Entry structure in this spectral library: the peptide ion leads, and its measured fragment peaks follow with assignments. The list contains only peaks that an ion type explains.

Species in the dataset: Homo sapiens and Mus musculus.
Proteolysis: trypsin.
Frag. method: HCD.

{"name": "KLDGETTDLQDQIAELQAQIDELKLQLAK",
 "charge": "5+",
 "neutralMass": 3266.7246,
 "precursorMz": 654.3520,
 "peakList": [[101.072,41,"immonium Q"],[102.056,13,"immonium E"],[129.103,42,"y1-H2O"],[130.086,9,"y1-NH3"],[147.113,23,"y1"],[201.125,15,"y2-NH3"],[218.151,19,"y2"],[313.190,10,"int QIA"],[314.170,17,"int IAE"],[331.235,12,"y3"],[364.184,12,"b7-H2O^2"],[372.151,12,"int QDQ"],[459.291,15,"y4"],[543.280,27,"b5"],[572.379,19,"y5"],[585.861,23,"y10^2"],[608.789,12,"b11^2"],[626.314,18,"b6-H2O"],[640.880,10,"y11-H2O^2"],[641.383,21,"y11-NH3^2"],[644.326,21,"b6"],[649.894,15,"y11^2"],[672.822,11,"b12^2"],[685.410,62,"y12^2"],[700.474,17,"y6"],[740.430,15,"y13-H2O^2"],[740.927,35,"y13-NH3^2"],[745.378,15,"b7"],[749.439,26,"y13^2"],[805.978,25,"y14^2"],[813.560,10,"y7"],[842.389,9,"b8-H2O"],[860.402,100,"b8"],[861.995,9,"y15-NH3^2"],[870.503,19,"y15^2"],[906.021,34,"y16^2"],[942.602,11,"y8"],[973.485,25,"b9"],[1057.634,35,"y9"],[1101.535,10,"b10"],[1170.710,24,"y10"],[1298.772,11,"y11"],[1344.638,9,"b12"],[1369.799,11,"y12"]]}
Estimated confidence: 0.99